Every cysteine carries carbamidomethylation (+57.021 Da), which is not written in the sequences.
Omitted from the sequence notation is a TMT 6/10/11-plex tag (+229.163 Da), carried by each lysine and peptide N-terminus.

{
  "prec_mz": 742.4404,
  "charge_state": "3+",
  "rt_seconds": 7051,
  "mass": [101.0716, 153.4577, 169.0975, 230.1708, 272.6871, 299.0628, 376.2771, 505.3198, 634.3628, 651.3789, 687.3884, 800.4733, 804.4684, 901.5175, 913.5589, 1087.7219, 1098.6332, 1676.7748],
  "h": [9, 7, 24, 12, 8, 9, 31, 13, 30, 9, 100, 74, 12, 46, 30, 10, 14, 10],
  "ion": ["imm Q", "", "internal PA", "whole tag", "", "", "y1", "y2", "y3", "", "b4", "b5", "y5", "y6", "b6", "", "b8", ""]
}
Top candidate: QTIDLLQGLLPAVEEK, 0.99
Formula: C95[13C]8H175N21[15N]2O30; Monoisotopic mass: 2224.3084 Da; Explained intensity: 88%; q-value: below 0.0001; Source protein: Dynein axonemal heavy chain 5 (dnah5l, A0A8M1RI45); Precursor neutral mass: 2224.299 Da

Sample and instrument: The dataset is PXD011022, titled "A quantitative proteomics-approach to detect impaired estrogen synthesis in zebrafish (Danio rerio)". The sample analysed here came from Danio rerio. Conditions of this sample: material: testis; time: 21 days exposure. Proteins were proteolysed with trypsin. For these measurements the instrument was Q Exactive.